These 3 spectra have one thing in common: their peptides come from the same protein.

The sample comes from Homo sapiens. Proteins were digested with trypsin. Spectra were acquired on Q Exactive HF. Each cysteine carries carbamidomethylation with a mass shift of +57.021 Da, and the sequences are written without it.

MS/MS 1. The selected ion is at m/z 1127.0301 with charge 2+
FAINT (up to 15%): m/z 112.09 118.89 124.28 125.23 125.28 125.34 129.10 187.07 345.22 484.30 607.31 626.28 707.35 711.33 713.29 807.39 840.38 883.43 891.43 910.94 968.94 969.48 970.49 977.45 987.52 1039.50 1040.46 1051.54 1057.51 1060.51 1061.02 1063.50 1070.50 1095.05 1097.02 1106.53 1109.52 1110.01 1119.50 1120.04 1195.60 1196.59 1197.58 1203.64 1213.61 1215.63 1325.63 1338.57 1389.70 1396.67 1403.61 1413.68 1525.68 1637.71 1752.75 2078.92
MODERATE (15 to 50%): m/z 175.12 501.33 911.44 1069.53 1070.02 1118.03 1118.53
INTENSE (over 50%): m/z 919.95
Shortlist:
1. DALDGPAAEAEPEHSFDGLRR, 99%
Annotation:
y1	175.12
y4	501.33
y8	987.52
y10	1213.61
y10(2+)	607.31
y12	1413.68
y12(2+)	707.35
y14(2+)	807.39
y16(2+)	891.43
y17(2+)	919.95
y18(2+)	977.45
y20(2+)	1069.53
b2	187.07
b8	711.33
b9	840.38
b11	1040.46
b14	1403.61
b16	1637.71
b17	1752.75
y4-NH3	484.30
y8-NH3	970.49
y10-H2O	1195.60
y10-NH3	1196.59
y11-NH3	1325.63
y12-NH3	1396.67
y17-H2O(2+)	910.94
y17-NH3(2+)	911.44
y18-NH3(2+)	968.94
y20-H2O(2+)	1060.51
b12-H2O	1119.50
precursor-H2O(2+)	1118.03
precursor-NH3(2+)	1118.53
int(PEHSFD)	713.29
Imm-R-NH3	112.09
y20-H2O(2+) isotope	1061.02

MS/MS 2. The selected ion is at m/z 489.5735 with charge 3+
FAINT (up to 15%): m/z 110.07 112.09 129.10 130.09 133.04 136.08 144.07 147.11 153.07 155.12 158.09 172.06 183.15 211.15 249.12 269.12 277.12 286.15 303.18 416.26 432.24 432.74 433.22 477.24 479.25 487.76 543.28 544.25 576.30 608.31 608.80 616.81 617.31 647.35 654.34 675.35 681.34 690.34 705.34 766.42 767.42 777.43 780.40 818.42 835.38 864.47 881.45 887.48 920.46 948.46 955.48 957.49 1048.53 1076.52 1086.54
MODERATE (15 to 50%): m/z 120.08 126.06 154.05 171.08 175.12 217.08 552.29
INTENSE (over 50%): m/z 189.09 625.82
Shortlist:
1. SEFERLECLQR, 99%
Annotation:
y1	175.12
y2	303.18
y3	416.26
y4	576.30
y5	705.34
y6	818.42
y7(2+)	487.76
y8(2+)	552.29
y9(2+)	625.82
y10(2+)	690.34
b2	217.08
y1-NH3	158.09
y2-NH3	286.15
y7-NH3	957.49
y7-NH3(2+)	479.25
y8-NH3	1086.54
y8-H2O(2+)	543.28
y9-H2O(2+)	616.81
y9-NH3(2+)	617.31
y10-H2O(2+)	681.34
a2	189.09
int(EF-CO)	249.12
int(EF)	277.12
Imm-R-NH3	112.09
Imm-F	120.08
Imm-C(cam)	133.04

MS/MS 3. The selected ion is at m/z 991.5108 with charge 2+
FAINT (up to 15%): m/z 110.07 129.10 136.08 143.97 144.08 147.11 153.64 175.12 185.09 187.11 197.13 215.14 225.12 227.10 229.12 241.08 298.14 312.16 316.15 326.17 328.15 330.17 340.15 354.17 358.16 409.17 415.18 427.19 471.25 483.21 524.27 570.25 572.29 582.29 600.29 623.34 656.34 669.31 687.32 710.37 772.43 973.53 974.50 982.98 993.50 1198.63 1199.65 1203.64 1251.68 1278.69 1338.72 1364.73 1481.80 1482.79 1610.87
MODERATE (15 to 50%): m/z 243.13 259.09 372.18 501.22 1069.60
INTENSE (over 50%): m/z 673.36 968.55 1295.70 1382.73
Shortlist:
1. ELEEVSPETPVVPATTQR, 99%
Annotation:
y1	175.12
y6	673.36
y7	772.43
y9	968.55
y10	1069.60
y12	1295.70
y13	1382.73
y14	1481.80
b2	243.13
b3	372.18
b4	501.22
b5	600.29
b6	687.32
y6-NH3	656.34
y13-H2O	1364.73
b2-H2O	225.12
b3-H2O	354.17
b4-H2O	483.21
b6-H2O	669.31
a2	215.14
a5	572.29
int(SP)	185.09
int(VS)	187.11
int(PV)	197.13
int(PE)	227.10
int(EV)	229.12
int(EE-H2O)	241.08
int(EE)	259.09
int(PET)	328.15
int(EEV-H2O)	340.15
int(EEV)	358.16
int(LEEV)	471.25
int(PETPV)	524.27
int(PETPVV)	623.34
y14 isotope	1482.79

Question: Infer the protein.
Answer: Plectin (PLEC, Q15149).